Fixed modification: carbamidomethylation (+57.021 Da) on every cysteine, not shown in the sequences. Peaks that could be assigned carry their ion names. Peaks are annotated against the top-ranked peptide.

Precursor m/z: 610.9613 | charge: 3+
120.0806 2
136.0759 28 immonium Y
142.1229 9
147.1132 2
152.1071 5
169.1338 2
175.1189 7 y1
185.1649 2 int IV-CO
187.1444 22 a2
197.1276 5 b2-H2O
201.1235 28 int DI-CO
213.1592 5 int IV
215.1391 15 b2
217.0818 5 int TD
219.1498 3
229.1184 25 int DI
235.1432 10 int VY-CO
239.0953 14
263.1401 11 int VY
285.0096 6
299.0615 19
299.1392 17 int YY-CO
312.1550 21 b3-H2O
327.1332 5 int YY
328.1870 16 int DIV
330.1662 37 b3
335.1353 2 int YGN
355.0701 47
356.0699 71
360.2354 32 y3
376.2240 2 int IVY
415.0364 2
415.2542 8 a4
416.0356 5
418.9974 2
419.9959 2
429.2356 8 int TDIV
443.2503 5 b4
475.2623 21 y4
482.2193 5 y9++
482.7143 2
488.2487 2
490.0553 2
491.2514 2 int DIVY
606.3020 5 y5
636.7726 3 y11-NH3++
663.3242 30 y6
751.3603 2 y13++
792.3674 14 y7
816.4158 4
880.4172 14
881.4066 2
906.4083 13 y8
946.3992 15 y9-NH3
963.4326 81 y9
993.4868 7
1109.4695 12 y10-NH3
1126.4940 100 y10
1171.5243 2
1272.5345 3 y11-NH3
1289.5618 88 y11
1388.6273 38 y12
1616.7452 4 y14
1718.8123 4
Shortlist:
* LTDIVYYGNEGMN[+0.9840]GKR: 99%
Elemental formula: C79H123N21O27S; Mass error: +0.1 ppm; Share of listed intensity explained: 77%; Bond coverage: 13 of 15; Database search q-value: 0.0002; From protein: TBC1 domain family member 15 (LOC113497212, A0A7E5VVT0); Protein positions: 224-239; Taxon: Trichoplusia ni; Neutral mass: 1829.862 Da; Order taken from the database: L1-T2, G14-K15

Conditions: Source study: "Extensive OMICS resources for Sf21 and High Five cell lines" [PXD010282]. Species in the dataset: Spodoptera frugiperda and Trichoplusia ni. The sample: strain: High Five; material: cells; extract: tryptic peptides, high pH reversed-phase prefractionated; method: MaxQuant Andromeda peak list, HCD FTMS. The proteins had been digested by trypsin. Fragments with a clear isotope pattern were recalculated as singly charged ions.